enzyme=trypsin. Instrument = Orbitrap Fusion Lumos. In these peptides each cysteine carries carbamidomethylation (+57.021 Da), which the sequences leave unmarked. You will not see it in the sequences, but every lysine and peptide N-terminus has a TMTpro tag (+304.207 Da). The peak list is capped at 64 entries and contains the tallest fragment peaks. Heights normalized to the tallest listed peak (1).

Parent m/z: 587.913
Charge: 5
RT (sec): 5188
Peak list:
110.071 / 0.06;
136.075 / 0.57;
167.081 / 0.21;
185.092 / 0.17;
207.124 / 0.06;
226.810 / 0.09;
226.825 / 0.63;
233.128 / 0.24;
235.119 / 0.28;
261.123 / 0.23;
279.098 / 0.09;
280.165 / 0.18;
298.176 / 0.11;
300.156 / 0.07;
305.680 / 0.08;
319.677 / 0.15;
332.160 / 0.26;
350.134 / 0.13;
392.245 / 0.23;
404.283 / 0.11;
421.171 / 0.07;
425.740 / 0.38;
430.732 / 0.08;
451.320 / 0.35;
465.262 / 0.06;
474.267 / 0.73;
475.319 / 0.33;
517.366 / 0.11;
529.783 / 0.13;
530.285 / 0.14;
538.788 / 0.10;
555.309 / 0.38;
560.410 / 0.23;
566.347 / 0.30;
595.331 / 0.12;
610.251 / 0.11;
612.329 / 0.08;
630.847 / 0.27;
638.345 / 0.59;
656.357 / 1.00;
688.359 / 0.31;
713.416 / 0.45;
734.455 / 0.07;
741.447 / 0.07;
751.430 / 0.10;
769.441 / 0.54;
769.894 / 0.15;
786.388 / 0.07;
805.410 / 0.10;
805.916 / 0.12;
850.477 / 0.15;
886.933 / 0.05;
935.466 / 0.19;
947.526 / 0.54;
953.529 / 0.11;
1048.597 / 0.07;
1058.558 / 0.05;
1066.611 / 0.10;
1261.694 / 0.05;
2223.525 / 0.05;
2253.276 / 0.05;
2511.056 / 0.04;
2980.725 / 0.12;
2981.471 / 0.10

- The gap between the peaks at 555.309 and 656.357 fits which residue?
  With a residue mass of 101.048, threonine (T) matches the gap of 101.048.

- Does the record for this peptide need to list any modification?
  No modifications to list.

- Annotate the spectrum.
  451.320: y1 +K, 566.347: y2 +D, 713.416: y3 +F, 850.477: y4 +H, 425.740: y4^2, 947.526: y5 +P, 474.267: y5^2, 538.788: y6^2 +E, 595.331: y7^2 +L, 630.847: y8^2 +A, 688.359: y9^2 +D, 769.894: y10^2 +Y, 805.410: y11^2 +A, 935.466: y13^2 +PY, 392.245: b1 +S, 555.309: b2 +Y, 656.357: b3 +T, 769.441: b4 +L, 953.529: b6 +PS, 1066.611: b7 +L, 465.262: y5-18^2, 1058.558: y6-18, 529.783: y6-18^2, 638.345: b3-18, 751.430: b4-18, 1048.597: b7-18, 741.447: a4, 167.081: int PS-18, 185.092: int PS, 207.124: int PH-28, 233.128: int PY-28, 235.119: int PH, 261.123: int PY, 279.098: int YD, 280.165: int LPS-18, 298.176: int LPS, 300.156: int DAL, 332.160: int PYA, 350.134: int AYD, 421.171: int AYDA, 610.251: int PYAYD, 110.071: immonium H, 136.075: immonium Y, 530.285: y6-18^2 isotope, 805.916: y11^2 isotope

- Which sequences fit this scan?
  SYTLPSLPYAYDALEPHFDK
Probability: 0.99

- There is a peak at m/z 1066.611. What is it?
  mz=1066.611; ion=b7; description=the first 7 residues (SYTLPSL), charge 1+